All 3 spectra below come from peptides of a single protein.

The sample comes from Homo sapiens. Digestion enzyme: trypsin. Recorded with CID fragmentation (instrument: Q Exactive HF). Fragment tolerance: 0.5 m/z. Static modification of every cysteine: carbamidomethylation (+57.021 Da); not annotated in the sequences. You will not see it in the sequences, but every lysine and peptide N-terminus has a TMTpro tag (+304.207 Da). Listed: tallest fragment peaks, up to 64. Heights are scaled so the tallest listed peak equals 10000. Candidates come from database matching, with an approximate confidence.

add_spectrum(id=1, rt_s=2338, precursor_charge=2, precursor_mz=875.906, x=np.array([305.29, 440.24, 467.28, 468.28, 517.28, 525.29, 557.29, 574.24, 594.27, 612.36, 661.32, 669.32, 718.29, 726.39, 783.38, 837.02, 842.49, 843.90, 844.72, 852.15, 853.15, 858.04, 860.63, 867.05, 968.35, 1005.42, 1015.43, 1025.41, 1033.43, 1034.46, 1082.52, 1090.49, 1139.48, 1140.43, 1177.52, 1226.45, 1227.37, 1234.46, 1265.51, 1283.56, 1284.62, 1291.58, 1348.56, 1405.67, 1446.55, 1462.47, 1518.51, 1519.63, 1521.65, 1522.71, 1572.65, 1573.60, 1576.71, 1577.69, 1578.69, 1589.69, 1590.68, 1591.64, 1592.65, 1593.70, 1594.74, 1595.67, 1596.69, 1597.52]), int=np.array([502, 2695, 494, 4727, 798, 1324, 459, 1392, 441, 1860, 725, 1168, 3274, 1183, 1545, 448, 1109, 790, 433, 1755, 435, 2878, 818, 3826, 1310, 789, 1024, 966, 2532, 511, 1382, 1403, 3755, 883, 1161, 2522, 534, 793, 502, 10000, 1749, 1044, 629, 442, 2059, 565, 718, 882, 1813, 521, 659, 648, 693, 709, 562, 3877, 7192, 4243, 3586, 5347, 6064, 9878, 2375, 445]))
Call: YGSGGGSYGSGGGGGGGR (99%)
Explained peaks: y7 (517.28) | y8 (574.24) | y9 (661.32) | y10 (718.29) | y12 (968.35) | y13 (1025.41) | y14 (1082.52) | y15 (1139.48) | y16 (1226.45) | y17 (1283.56) | b1 (468.28) | b2 (525.29) | b3 (612.36) | b4 (669.32) | b5 (726.39) | b6 (783.38) | b8 (1033.43) | b9 (1090.49) | b10 (1177.52) | b11 (1234.46) | b12 (1291.58) | b13 (1348.56) | b14 (1405.67) | b16 (1519.63) | b17 (1576.71) | y8-NH3 (557.29) | y17-H2O (1265.51) | b3-H2O (594.27) | b8-H2O (1015.43) | a1 (440.24) | a7 (842.49) | a8 (1005.42) | precursor-H2O++ (867.05) | b8 isotope (1034.46) | y15 isotope (1140.43) | y16 isotope (1227.37) | y17 isotope (1284.62) | b17 isotope (1577.69)

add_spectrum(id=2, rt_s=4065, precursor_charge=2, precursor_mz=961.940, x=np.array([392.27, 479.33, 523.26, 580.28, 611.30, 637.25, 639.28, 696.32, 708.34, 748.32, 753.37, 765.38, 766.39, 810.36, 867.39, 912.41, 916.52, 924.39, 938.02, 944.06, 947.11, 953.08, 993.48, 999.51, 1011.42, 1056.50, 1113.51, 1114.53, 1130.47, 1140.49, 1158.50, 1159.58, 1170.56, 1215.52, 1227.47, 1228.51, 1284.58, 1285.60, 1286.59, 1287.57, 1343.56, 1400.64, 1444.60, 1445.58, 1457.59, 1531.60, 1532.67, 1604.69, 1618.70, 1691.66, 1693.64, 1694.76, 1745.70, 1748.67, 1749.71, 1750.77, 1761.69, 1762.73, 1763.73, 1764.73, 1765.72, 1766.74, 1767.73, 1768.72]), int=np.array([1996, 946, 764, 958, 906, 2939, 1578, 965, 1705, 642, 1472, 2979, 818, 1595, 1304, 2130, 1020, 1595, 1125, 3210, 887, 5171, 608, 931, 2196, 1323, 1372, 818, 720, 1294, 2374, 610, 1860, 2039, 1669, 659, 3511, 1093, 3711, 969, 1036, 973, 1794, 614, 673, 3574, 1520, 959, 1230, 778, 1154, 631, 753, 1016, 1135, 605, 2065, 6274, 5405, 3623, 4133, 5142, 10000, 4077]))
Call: SSCGGGGGSFGAGGGFGSR (99%)
Explained peaks: y5 (523.26) | y6 (580.28) | y7 (637.25) | y8 (708.34) | y9 (765.38) | y10 (912.41) | y11 (999.51) | y12 (1056.50) | y13 (1113.51) | y14 (1170.56) | y15 (1227.47) | y16 (1284.58) | y17 (1444.60) | y18 (1531.60) | b1 (392.27) | b2 (479.33) | b3 (639.28) | b4 (696.32) | b5 (753.37) | b6 (810.36) | b7 (867.39) | b8 (924.39) | b9 (1011.42) | b10 (1158.50) | b11 (1215.52) | b12 (1286.59) | b13 (1343.56) | b14 (1400.64) | b15 (1457.59) | b16 (1604.69) | b18 (1748.67) | y9-NH3 (748.32) | b9-H2O (993.48) | b10-H2O (1140.49) | a3 (611.30) | a10 (1130.47) | precursor-H2O++ (953.08) | y9 isotope (766.39) | y13 isotope (1114.53) | b10 isotope (1159.58) | y15 isotope (1228.51) | y16 isotope (1285.60) | b12 isotope (1287.57) | y17 isotope (1445.58) | y18 isotope (1532.67) | b18 isotope (1749.71)

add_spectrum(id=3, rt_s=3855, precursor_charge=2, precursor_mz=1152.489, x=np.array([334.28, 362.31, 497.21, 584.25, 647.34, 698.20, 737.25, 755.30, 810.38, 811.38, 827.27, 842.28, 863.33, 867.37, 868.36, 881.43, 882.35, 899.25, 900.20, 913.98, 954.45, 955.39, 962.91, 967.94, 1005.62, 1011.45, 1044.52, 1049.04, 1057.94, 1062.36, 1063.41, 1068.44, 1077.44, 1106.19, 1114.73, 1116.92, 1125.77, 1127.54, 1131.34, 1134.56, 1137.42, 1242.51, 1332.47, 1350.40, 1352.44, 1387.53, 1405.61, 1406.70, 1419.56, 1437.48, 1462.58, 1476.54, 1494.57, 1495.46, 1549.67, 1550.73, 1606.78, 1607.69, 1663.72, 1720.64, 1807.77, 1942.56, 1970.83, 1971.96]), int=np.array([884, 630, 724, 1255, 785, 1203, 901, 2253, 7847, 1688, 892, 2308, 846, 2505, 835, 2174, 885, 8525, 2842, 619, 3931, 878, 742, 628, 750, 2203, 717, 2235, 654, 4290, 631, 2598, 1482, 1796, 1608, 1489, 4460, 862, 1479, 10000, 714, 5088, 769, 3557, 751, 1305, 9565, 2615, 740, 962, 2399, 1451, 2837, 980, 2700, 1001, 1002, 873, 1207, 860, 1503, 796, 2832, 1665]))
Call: GGGGGGYGSGGSSYGSGGGSYGSGGG (99%)
Explained peaks: y6 (497.21) | y7 (584.25) | y9 (698.20) | y10 (755.30) | y11 (842.28) | y12 (899.25) | y13 (1062.36) | y17 (1350.40) | y18 (1437.48) | y19 (1494.57) | y25 (1942.56) | b1 (362.31) | b6 (647.34) | b7 (810.38) | b8 (867.37) | b9 (954.45) | b10 (1011.45) | b11 (1068.44) | b13 (1242.51) | b14 (1405.61) | b15 (1462.58) | b16 (1549.67) | b17 (1606.78) | b18 (1663.72) | b19 (1720.64) | b20 (1807.77) | b21 (1970.83) | y10-H2O (737.25) | y13-H2O (1044.52) | y14-H2O (1131.34) | y17-H2O (1332.47) | y18-H2O (1419.56) | y19-H2O (1476.54) | b12-H2O (1137.42) | b14-H2O (1387.53) | a1 (334.28) | a12 (1127.54) | b7 isotope (811.38) | b8 isotope (868.36) | y12 isotope (900.20) | b9 isotope (955.39) | y13 isotope (1063.41) | b14 isotope (1406.70) | y19 isotope (1495.46) | b16 isotope (1550.73) | b17 isotope (1607.69) | b21 isotope (1971.96)

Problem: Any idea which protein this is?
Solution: Keratin, type II cytoskeletal 1 (KRT1, P04264).

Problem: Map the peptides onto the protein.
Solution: SSCGGGGGSFGAGGGFGSR (47-65), GGGGGGYGSGGSSYGSGGGSYGSGGG (519-544), YGSGGGSYGSGGGGGGGR (532-549).

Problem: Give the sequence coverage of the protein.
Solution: 50 of the 644 residues, or 8%.